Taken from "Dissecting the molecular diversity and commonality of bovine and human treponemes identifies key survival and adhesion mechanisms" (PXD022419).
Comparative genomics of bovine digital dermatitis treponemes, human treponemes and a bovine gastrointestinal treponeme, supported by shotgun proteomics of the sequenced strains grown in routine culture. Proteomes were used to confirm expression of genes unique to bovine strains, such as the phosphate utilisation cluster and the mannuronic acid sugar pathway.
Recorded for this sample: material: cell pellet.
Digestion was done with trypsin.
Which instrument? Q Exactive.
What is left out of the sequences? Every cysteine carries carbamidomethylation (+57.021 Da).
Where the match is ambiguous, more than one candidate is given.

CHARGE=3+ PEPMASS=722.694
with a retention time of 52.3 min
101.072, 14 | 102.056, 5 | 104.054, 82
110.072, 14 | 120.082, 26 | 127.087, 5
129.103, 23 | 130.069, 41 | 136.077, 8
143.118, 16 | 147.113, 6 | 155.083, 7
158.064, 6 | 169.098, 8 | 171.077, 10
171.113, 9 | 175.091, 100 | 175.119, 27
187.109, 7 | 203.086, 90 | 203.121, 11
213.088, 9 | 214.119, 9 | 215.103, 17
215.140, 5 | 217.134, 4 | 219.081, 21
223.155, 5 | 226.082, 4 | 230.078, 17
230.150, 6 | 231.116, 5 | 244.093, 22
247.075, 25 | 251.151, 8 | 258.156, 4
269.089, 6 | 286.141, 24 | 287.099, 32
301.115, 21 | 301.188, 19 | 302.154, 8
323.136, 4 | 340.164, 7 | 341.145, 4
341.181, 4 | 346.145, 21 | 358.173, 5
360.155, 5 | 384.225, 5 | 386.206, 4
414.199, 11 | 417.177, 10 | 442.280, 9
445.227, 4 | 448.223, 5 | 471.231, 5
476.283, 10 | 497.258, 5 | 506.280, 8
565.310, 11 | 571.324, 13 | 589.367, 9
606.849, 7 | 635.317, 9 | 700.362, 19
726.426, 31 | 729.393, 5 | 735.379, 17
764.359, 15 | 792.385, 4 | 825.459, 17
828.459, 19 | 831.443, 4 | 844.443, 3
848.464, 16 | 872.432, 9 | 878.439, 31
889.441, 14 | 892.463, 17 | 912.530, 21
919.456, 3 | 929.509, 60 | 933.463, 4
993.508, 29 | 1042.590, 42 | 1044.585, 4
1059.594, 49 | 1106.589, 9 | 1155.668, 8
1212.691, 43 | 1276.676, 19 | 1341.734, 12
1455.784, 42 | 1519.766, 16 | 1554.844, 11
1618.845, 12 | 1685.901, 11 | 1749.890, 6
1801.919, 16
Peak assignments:
175.119: y_1
506.280: y_4
635.317: y_5
764.359: y_6
892.463: y_7
993.508: y_8
497.258: y_8²⁺
1106.589: y_9
1276.676: y_11
1519.766: y_13
1618.845: y_14
1749.890: y_15
203.086: b_2
302.154: b_3
417.177: b_4
258.156: y_2-CH4SO
442.280: y_4-CH4SO
571.324: y_5-CH4SO
700.362: y_6-CH4SO
828.459: y_7-CH4SO
929.509: y_8-CH4SO
1042.590: y_9-CH4SO
1155.668: y_10-CH4SO
1212.691: y_11-CH4SO
1341.734: y_12-CH4SO
1455.784: y_13-CH4SO
1554.844: y_14-CH4SO
1685.901: y_15-CH4SO
175.091: a_2
286.141: int(AVD)
301.115: int(NEG)
346.145: int(VDM)
414.199: int(NEGL)
102.056: E immonium
104.054: M immonium
Proposed peptide: MAVDMVNEGLITKEEAIM(ox)R
How sure: high, 99%
PTMs: oxidation on M18
Calculated mass: 2165.0530 Da
Share of listed intensity explained: 52%
Bonds covered: 13 of 18
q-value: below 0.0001
Source protein: Pyruvate, phosphate dikinase (HMPREF9195_01459, A0AA87NQM2)
Protein positions: 364-382
Observed mass: 2165.060 Da
Order not shown by the fragments: M1-A2, N7-E8, G9-L10, A16-M18
Likely co-fragmented peptide: AGLNEIHLPAMQPGSSIM(ox)PGK, charge 3, m/z 722.04; its peaks: y_1 147.113, y_3 301.188, y_4 448.223, b_7 735.379, b_8 848.464, y_9 889.441